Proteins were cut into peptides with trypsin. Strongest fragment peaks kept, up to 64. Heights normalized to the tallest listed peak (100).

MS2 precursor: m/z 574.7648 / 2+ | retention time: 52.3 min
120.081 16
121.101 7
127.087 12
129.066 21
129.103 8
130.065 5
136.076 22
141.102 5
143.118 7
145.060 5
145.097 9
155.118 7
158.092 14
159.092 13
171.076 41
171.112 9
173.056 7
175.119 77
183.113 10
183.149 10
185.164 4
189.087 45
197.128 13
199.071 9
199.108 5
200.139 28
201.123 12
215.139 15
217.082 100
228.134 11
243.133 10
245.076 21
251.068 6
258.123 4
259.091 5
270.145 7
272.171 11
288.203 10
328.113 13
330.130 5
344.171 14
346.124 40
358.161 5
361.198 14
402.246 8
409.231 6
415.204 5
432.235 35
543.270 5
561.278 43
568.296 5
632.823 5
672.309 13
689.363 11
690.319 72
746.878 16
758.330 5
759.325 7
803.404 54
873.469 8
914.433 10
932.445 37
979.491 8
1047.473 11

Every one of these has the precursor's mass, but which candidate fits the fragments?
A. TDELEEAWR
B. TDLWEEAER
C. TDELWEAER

A: TDELEEAWR. Looking at matched b and y ions, we get 10 for A, 4 for B and 7 for C.

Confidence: 99%
Fragment annotation:
175.119	y1
361.198	y2
432.235	y3
561.278	y4
690.319	y5
803.404	y6
932.445	y7
1047.473	y8
217.082	b2
346.124	b3
158.092	y1-NH3
344.171	y2-NH3
415.204	y3-NH3
543.270	y4-H2O
672.309	y5-H2O
914.433	y7-H2O
199.071	b2-H2O
328.113	b3-H2O
189.087	a2
215.139	int(EL-CO)
243.133	int(EL)
245.076	int(DE)
258.123	int(AW)
259.091	int(EE)
330.130	int(EEA)
358.161	int(DEL)
159.092	imm W